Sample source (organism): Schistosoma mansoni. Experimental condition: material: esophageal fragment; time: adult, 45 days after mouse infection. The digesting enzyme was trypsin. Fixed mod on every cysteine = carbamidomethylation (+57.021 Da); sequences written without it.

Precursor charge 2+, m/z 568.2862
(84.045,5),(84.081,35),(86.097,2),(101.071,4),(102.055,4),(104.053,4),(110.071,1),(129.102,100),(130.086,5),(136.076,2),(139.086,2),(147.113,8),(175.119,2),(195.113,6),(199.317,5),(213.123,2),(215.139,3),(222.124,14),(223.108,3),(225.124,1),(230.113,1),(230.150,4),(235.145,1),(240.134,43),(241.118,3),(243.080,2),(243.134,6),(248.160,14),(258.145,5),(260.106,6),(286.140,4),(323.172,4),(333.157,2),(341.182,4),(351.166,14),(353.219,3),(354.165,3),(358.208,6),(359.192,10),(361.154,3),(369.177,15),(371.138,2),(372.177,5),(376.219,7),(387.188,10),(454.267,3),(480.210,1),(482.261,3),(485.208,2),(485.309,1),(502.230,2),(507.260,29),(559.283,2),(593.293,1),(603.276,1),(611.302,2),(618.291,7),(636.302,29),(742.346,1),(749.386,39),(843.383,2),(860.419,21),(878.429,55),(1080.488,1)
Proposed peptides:
1. EKELEMQTK (0.99)
Elemental formula: C47H82N12O18S
Error: -1.1 ppm
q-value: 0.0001
Order taken from the database: E1-K2
Identified fragments:
84.045,imm E-H2O
84.081,imm K-NH3
86.097,imm L/I
101.071,imm Q
102.055,a(1)
104.053,imm M
129.102,y(1)-H2O
130.086,y(1)-NH3
147.113,y(1)
215.139,int(EL-CO)
225.124,int(EL-H2O)
230.113,int(QT)
230.150,a(2)
240.134,b(2)-H2O
241.118,b(2)-NH3
243.134,int(EL)
248.160,y(2)
258.145,b(2)
260.106,int(MQ)
354.165,int(ELE-H2O)
358.208,y(3)-H2O
359.192,a(3)
361.154,int(MQT)
369.177,b(3)-H2O
372.177,int(ELE)
376.219,y(3)
387.188,b(3)
482.261,b(4)-H2O
502.230,int(LEMQ)
507.260,y(4)
559.283,precursor-H2O^2+
611.302,b(5)-H2O
618.291,y(5)-H2O
636.302,y(5)
742.346,b(6)-H2O
749.386,y(6)
860.419,y(7)-H2O
878.429,y(7)